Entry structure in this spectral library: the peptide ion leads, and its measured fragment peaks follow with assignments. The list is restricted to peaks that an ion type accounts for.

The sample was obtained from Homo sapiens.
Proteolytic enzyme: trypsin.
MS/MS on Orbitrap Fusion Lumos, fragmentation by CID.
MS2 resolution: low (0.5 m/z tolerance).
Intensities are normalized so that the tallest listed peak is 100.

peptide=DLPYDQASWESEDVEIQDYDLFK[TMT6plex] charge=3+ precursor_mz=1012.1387
m_z=376.27; intensity=99; ion=y1
m_z=377.27; intensity=19; ion=y1 isotope
m_z=523.36; intensity=100; ion=y2
m_z=524.34; intensity=32; ion=y2 isotope
m_z=579.54; intensity=13; ion=y7++
m_z=636.48; intensity=31; ion=y3
m_z=637.51; intensity=13; ion=y3 isotope
m_z=700.59; intensity=15; ion=y9++
m_z=732.40; intensity=13; ion=b6
m_z=751.43; intensity=62; ion=y4
m_z=752.37; intensity=13; ion=y4 isotope
m_z=803.37; intensity=21; ion=b7
m_z=890.43; intensity=16; ion=b8
m_z=914.60; intensity=22; ion=y5
m_z=915.63; intensity=41; ion=y13++
m_z=980.17; intensity=54; ion=y14++
m_z=994.53; intensity=24; ion=b17-H2O++
m_z=1029.64; intensity=31; ion=y6
m_z=1030.70; intensity=16; ion=y6 isotope
m_z=1058.50; intensity=20; ion=b9-H2O
m_z=1076.59; intensity=49; ion=b9
m_z=1077.58; intensity=14; ion=b9 isotope
m_z=1116.77; intensity=21; ion=y16++
m_z=1142.96; intensity=26; ion=b19++ or y17-H2O++
m_z=1152.53; intensity=22; ion=y17++
m_z=1157.68; intensity=27; ion=y7
m_z=1205.63; intensity=37; ion=b10
m_z=1206.69; intensity=28; ion=b10 isotope
m_z=1256.89; intensity=75; ion=b21++
m_z=1330.50; intensity=85; ion=b22++
m_z=1421.73; intensity=16; ion=b12
m_z=1422.74; intensity=14; ion=b12 isotope
m_z=1536.60; intensity=14; ion=b13
m_z=1635.72; intensity=20; ion=b14
m_z=1636.69; intensity=25; ion=b14 isotope
m_z=1764.92; intensity=16; ion=b15
m_z=1765.81; intensity=15; ion=b15 isotope
Chance of being right: 0.99

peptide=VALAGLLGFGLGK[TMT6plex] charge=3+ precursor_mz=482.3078
m_z=171.05; intensity=2; ion=b2
m_z=217.27; intensity=3; ion=y2++
m_z=273.63; intensity=8; ion=y3++
m_z=284.14; intensity=2; ion=b3
m_z=302.31; intensity=13; ion=y4++
m_z=355.25; intensity=3; ion=b4
m_z=376.29; intensity=16; ion=y1
m_z=404.31; intensity=19; ion=y6++
m_z=421.89; intensity=7; ion=b9++
m_z=433.32; intensity=100; ion=y2
m_z=434.33; intensity=15; ion=y2 isotope
m_z=450.35; intensity=12; ion=b10++
m_z=460.89; intensity=47; ion=y7++
m_z=476.48; intensity=5; ion=parent-H2O+++
m_z=506.96; intensity=93; ion=b11++
m_z=525.28; intensity=22; ion=b6
m_z=526.23; intensity=3; ion=b6 isotope
m_z=535.50; intensity=19; ion=b12++
m_z=546.06; intensity=12; ion=y9++
m_z=581.61; intensity=6; ion=y10++
m_z=603.43; intensity=5; ion=y4
m_z=604.36; intensity=1; ion=y4 isotope
m_z=638.18; intensity=18; ion=y11++
m_z=695.53; intensity=4; ion=b8
m_z=696.57; intensity=1; ion=b8 isotope
m_z=842.51; intensity=10; ion=b9
m_z=843.63; intensity=2; ion=b9 isotope
m_z=899.57; intensity=34; ion=b10
m_z=900.53; intensity=11; ion=b10 isotope
Chance of being right: 0.99

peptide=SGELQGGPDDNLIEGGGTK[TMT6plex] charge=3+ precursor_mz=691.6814
m_z=274.11; intensity=8; ion=b3
m_z=376.24; intensity=46; ion=y1
m_z=387.18; intensity=14; ion=b4
m_z=389.22; intensity=15; ion=y6++
m_z=436.80; intensity=8; ion=y7-H2O++
m_z=477.29; intensity=26; ion=y2
m_z=515.26; intensity=42; ion=b5
m_z=534.34; intensity=22; ion=y3
m_z=572.24; intensity=9; ion=b6
m_z=573.38; intensity=23; ion=y4-H2O
m_z=591.28; intensity=22; ion=y4
m_z=592.37; intensity=43; ion=b12++
m_z=629.24; intensity=10; ion=b7
m_z=630.34; intensity=43; ion=y5-H2O
m_z=639.82; intensity=12; ion=b13-H2O++
m_z=649.29; intensity=22; ion=b13++
m_z=685.78; intensity=20; ion=parent-H2O+++
m_z=742.07; intensity=49; ion=b15++
m_z=759.44; intensity=31; ion=y6-H2O
m_z=770.72; intensity=100; ion=b16++
m_z=777.39; intensity=25; ion=y6
m_z=779.85; intensity=19; ion=y14++
m_z=789.83; intensity=8; ion=b17-H2O++
m_z=798.95; intensity=30; ion=b17++
m_z=835.04; intensity=33; ion=y15-H2O++
m_z=840.57; intensity=8; ion=b18-H2O++
m_z=844.07; intensity=14; ion=y15++
m_z=849.51; intensity=77; ion=b18++
m_z=1183.50; intensity=34; ion=b12
m_z=1184.55; intensity=14; ion=b12 isotope
m_z=1296.64; intensity=20; ion=b13
m_z=1297.46; intensity=9; ion=b13 isotope
Chance of being right: 0.99

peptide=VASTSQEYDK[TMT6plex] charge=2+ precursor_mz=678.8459
m_z=341.11; intensity=8; ion=b4-H2O
m_z=376.24; intensity=37; ion=y1
m_z=491.26; intensity=79; ion=y2
m_z=492.23; intensity=10; ion=y2 isotope
m_z=499.75; intensity=16; ion=y6++
m_z=550.45; intensity=11; ion=y7++
m_z=574.11; intensity=11; ion=b6
m_z=584.94; intensity=20; ion=y8-H2O++
m_z=593.77; intensity=50; ion=y8++
m_z=654.32; intensity=100; ion=y3
m_z=655.16; intensity=18; ion=y3 isotope
m_z=669.89; intensity=71; ion=parent-H2O++
m_z=685.24; intensity=8; ion=b7-H2O
m_z=703.27; intensity=13; ion=b7
m_z=783.40; intensity=68; ion=y4
m_z=784.32; intensity=8; ion=y4 isotope
m_z=848.40; intensity=8; ion=b8-H2O
m_z=894.41; intensity=10; ion=y5-NH3
m_z=911.42; intensity=42; ion=y5
m_z=912.41; intensity=6; ion=y5 isotope
m_z=981.33; intensity=22; ion=b9
m_z=982.40; intensity=7; ion=b9 isotope
m_z=998.44; intensity=43; ion=y6
m_z=999.41; intensity=11; ion=y6 isotope
Chance of being right: 0.99

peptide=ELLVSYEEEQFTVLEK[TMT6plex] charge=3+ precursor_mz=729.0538
m_z=376.32; intensity=24; ion=y1
m_z=487.27; intensity=4; ion=y2-H2O
m_z=505.28; intensity=39; ion=y2
m_z=506.21; intensity=7; ion=y2 isotope
m_z=618.40; intensity=50; ion=y3
m_z=619.42; intensity=8; ion=y3 isotope
m_z=684.33; intensity=4; ion=b11++
m_z=717.41; intensity=16; ion=y4
m_z=734.95; intensity=4; ion=b12++
m_z=775.43; intensity=100; ion=b13-H2O++
m_z=784.51; intensity=27; ion=b13++
m_z=818.65; intensity=3; ion=y5
m_z=822.38; intensity=6; ion=y11++
m_z=841.15; intensity=35; ion=b14++
m_z=866.15; intensity=4; ion=y12++
m_z=905.63; intensity=24; ion=b15++
m_z=1450.69; intensity=5; ion=b12-H2O
m_z=1567.75; intensity=4; ion=b13
Chance of being right: 0.99